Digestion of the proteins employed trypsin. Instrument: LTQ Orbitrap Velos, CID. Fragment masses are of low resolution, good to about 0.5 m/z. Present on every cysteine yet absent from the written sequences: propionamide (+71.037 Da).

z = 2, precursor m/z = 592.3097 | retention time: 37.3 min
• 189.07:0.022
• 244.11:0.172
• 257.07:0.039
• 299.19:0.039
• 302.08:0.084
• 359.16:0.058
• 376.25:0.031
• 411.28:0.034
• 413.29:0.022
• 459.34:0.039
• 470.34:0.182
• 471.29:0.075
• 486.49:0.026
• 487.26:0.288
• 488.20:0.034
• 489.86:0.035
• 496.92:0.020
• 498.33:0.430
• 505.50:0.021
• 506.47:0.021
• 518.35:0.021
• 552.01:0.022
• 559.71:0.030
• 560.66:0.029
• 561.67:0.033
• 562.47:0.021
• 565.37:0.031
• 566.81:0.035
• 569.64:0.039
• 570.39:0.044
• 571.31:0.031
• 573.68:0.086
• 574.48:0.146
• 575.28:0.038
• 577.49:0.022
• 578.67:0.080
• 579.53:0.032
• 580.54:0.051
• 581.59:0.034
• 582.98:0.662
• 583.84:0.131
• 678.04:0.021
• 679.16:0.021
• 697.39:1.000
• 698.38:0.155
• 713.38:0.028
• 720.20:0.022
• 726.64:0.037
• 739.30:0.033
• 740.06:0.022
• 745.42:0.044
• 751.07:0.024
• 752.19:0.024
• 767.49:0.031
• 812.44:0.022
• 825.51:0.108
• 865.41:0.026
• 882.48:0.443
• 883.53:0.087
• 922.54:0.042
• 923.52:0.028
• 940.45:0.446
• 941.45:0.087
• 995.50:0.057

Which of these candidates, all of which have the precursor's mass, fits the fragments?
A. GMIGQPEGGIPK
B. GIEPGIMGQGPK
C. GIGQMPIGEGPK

Best fit: A
The counts of b and y ions that match are 15 for A, 5 for B and 6 for C.

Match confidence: confident, 99%
Annotated peaks:
189.07: b2
244.11: y2
302.08: b3
359.16: b4
470.34: b5-NH3
471.29: y5
487.26: b5
488.20: b5 isotope
498.33: y10++
582.98: parent-H2O++
697.39: y7
698.38: y7 isotope
713.38: b7
825.51: y8
865.41: y9-NH3
882.48: y9
883.53: y9 isotope
922.54: b10-H2O
940.45: b10
941.45: b10 isotope
995.50: y10